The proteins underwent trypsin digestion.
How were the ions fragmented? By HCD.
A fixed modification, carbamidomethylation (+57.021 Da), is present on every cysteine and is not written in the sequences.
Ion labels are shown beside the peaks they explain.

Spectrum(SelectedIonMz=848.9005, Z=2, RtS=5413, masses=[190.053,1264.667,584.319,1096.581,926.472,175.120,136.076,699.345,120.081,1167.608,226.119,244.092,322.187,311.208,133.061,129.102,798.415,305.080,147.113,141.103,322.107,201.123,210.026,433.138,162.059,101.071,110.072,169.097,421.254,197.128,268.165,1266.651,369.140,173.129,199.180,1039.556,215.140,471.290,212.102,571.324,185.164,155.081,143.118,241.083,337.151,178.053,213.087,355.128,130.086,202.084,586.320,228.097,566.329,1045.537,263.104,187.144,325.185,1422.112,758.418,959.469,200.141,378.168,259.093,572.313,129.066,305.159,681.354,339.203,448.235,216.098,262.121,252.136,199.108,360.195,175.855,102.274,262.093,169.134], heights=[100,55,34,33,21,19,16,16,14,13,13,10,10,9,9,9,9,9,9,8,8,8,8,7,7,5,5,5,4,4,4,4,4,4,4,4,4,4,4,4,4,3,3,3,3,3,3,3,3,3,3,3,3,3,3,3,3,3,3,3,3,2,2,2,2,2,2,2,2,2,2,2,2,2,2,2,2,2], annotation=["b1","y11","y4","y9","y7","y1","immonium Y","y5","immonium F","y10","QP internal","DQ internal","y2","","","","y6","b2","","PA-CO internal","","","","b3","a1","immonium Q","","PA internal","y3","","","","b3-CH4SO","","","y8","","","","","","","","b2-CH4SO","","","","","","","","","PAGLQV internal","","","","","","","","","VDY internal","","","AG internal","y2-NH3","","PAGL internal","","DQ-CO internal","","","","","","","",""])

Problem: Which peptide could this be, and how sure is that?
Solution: (ac)-M(ox)DQPAGLQVDYVFR (confidence 99%)

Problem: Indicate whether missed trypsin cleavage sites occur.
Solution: Zero missed sites.

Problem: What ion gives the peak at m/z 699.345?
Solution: For m/z 699.345, the assignment is y5: the last 5 residues (DYVFR), charge 1+.

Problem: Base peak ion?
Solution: Ion: b1. m/z: 190.053. Corresponds to the first residue (M), charge 1+.

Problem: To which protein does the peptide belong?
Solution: Centrosomal protein CCDC61 (CCDC61, Q9Y6R9), residues 1 to 14.